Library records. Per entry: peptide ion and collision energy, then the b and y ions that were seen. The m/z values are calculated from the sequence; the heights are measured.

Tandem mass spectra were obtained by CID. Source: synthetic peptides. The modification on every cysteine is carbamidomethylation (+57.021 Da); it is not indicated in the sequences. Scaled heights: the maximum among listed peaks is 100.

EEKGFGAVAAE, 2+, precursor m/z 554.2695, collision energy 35
#1 219.098 77% y2
#2 259.092 5% b2
#3 290.135 82% y3
#4 324.653 2% b6++
#5 360.172 2% b7++
#6 387.187 7% b3
#7 389.203 100% y4
#8 409.706 7% b8++
#9 425.227 9% y9++
#10 444.209 7% b4
#11 445.224 40% b9++
#12 460.240 19% y5
#13 480.743 98% b10++
#14 489.748 11% y10++
#15 517.262 60% y6
#16 591.277 23% b5
#17 648.299 5% b6
#18 664.330 5% y7
#19 719.336 28% b7
#20 721.352 14% y8
#21 818.404 60% b8
#22 849.446 23% y9
#23 889.441 65% b9
#24 960.479 47% b10
#25 978.489 5% y10

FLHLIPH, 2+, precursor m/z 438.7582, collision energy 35
#1 156.077 7% y1
#2 253.130 17% y2
#3 261.160 4% b2
#4 308.682 100% y5++
#5 365.224 9% y6++
#6 366.214 6% y3
#7 398.219 17% b3
#8 479.298 12% y4
#9 511.303 7% b4
#10 616.357 14% y5
#11 624.387 11% b5
#12 721.440 4% b6

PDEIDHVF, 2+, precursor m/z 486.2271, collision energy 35
#1 166.086 22% y1
#2 213.087 7% b2
#3 265.155 7% y2
#4 342.130 8% b3
#5 354.153 49% b6++
#6 380.187 5% y6++
#7 402.214 8% y3
#8 403.688 100% b7++
#9 437.701 4% y7++
#10 455.214 14% b4
#11 517.241 8% y4
#12 570.241 6% b5
#13 630.325 8% y5
#14 707.299 43% b6
#15 759.367 18% y6
#16 806.368 33% b7
#17 874.394 8% y7

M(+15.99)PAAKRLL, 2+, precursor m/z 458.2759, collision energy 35
#1 245.095 31% b2
#2 258.136 1% b5++
#3 265.195 6% y4++
#4 300.713 6% y5++
#5 316.133 21% b3
#6 336.187 58% b6++
#7 384.758 64% y7++
#8 387.170 20% b4
#9 392.729 2% b7++
#10 401.287 100% y3
#11 515.265 5% b5
#12 529.382 51% y4
#13 600.419 81% y5
#14 671.456 67% y6
#15 768.509 29% y7

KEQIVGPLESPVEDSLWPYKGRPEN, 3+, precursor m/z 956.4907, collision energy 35
#1 350.690 2% y6++
#2 359.156 1% y3
#3 386.203 1% b3
#4 480.749 6% y8++
#5 499.287 6% b4
#6 572.279 10% y5
#7 573.788 8% y9++
#8 598.356 18% b5
#9 655.377 7% b6
#10 673.846 11% y11++
#11 700.374 6% y6
#12 731.360 4% y12++
#13 752.430 2% b7
#14 761.393 1% b14++
#15 795.881 5% y13++
#16 804.909 4% b15++
#17 861.451 3% b16++
#18 863.437 5% y7
#19 865.514 7% b8
#20 893.942 10% y15++
#21 937.458 15% y16++
#22 960.490 20% y8
#23 994.557 8% b9
#24 1001.979 6% y17++
#25 1003.017 3% b18++
#26 1058.521 2% y18++
#27 1081.589 6% b10
#28 1107.047 42% y19++
#29 1135.558 100% y20++
#30 1146.569 16% y9
#31 1148.597 3% b20++
#32 1177.107 19% b21++
#33 1178.642 1% b11
#34 1185.092 45% y21++
#35 1241.634 12% y22++
#36 1255.158 4% b22++
#37 1259.653 2% y10
#38 1277.710 2% b12
#39 1305.664 6% y23++
#40 1346.685 6% y11
#41 1370.185 7% y24++
#42 1406.753 2% b13
#43 1461.712 2% y12
#44 1521.780 5% b14
#45 1590.755 2% y13
#46 1721.896 4% b16
#47 1786.876 1% y15
#48 1907.975 4% b17

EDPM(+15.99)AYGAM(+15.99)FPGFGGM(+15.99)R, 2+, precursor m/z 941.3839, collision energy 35
#1 379.176 2% y3
#2 436.197 7% y4
#3 560.202 5% b5
#4 583.266 2% y5
#5 640.287 3% y6
#6 723.265 24% b6
#7 737.340 69% y7
#8 780.287 3% b7
#9 819.349 100% y15++
#10 851.324 9% b8
#11 876.863 2% y16++
#12 884.408 29% y8
#13 998.359 13% b9
#14 1031.444 16% y9
#15 1102.481 9% y10
#16 1145.428 27% b10
#17 1159.502 69% y11
#18 1242.481 1% b11
#19 1322.566 22% y12
#20 1393.603 8% y13
#21 1446.570 5% b13
#22 1503.592 1% b14
#23 1707.649 1% b16

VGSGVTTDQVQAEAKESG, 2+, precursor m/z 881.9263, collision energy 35
#1 292.114 2% y3
#2 301.151 5% b4
#3 400.219 16% b5
#4 420.209 28% y4
#5 491.246 42% y5
#6 501.267 3% b6
#7 602.314 13% b7
#8 620.289 31% y6
#9 682.320 5% y13++
#10 691.326 55% y7
#11 717.341 23% b8
#12 731.855 2% y14++
#13 736.373 5% b15++
#14 760.365 5% y15++
#15 800.894 100% b16++
#16 803.881 21% y16++
#17 819.384 40% y8
#18 832.392 7% y17++
#19 844.410 55% b17++
#20 845.400 18% b9
#21 918.453 23% y9
#22 944.468 29% b10
#23 1046.511 30% y10
#24 1072.527 38% b11
#25 1143.564 22% b12
#26 1161.538 36% y11
#27 1262.586 36% y12
#28 1272.607 35% b13
#29 1343.644 42% b14
#30 1363.634 77% y13
#31 1462.702 4% y14
#32 1471.739 7% b15

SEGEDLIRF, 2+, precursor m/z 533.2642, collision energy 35
#1 166.086 24% y1
#2 217.082 36% b2
#3 274.103 5% b3
#4 322.187 62% y2
#5 332.195 2% y5++
#6 396.716 1% y6++
#7 403.146 20% b4
#8 425.227 4% y7++
#9 435.271 32% y3
#10 450.725 93% b8++
#11 489.748 9% y8++
#12 518.173 16% b5
#13 548.355 15% y4
#14 631.257 14% b6
#15 663.382 35% y5
#16 744.341 21% b7
#17 792.425 6% y6
#18 849.446 100% y7
#19 900.442 33% b8

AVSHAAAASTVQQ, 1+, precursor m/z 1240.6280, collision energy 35
#1 395.204 2% b4
#2 466.241 9% b5
#3 537.278 16% b6
#4 562.283 2% y5
#5 608.315 45% b7
#6 679.352 78% b8
#7 766.384 33% b9
#8 775.394 4% y8
#9 846.432 2% y9
#10 867.432 22% b10
#11 966.500 100% b11
#12 983.490 16% y10
#13 1070.522 15% y11
#14 1094.559 95% b12

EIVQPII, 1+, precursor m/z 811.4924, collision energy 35
#1 243.134 4% b2
#2 245.186 4% y2
#3 342.202 96% b3
#4 470.261 100% b4
#5 567.314 11% b5
#6 569.366 19% y5
#7 680.398 100% b6

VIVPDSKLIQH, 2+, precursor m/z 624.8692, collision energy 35
#1 213.160 18% b2
#2 284.135 1% y2
#3 312.228 9% b3
#4 363.219 3% y6++
#5 397.219 2% y3
#6 420.732 1% y7++
#7 469.259 100% y8++
#8 510.303 4% y4
#9 518.793 55% y9++
#10 575.335 3% y10++
#11 725.430 7% y6
#12 840.457 4% y7
#13 852.519 2% b8
#14 937.510 96% y8
#15 965.603 6% b9
#16 1036.579 10% y9
#17 1093.662 13% b10

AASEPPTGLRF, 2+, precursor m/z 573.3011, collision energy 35
#1 230.114 4% b3
#2 322.187 8% y2
#3 345.700 2% y6++
#4 359.156 19% b4
#5 394.227 87% y7++
#6 435.271 2% y3
#7 456.209 2% b5
#8 458.748 2% y8++
#9 490.762 21% b10++
#10 492.293 4% y4
#11 502.264 15% y9++
#12 537.783 3% y10++
#13 553.262 2% b6
#14 654.309 2% b7
#15 690.393 8% y6
#16 787.446 100% y7
#17 824.415 5% b9
#18 916.489 3% y8
#19 980.516 2% b10
#20 1003.521 5% y9

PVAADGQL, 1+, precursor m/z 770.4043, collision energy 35
#1 268.166 11% b3
#2 317.182 1% y3
#3 339.203 18% b4
#4 432.209 3% y4
#5 454.230 94% b5
#6 503.246 21% y5
#7 511.251 14% b6
#8 574.283 34% y6
#9 639.310 100% b7
#10 673.352 3% y7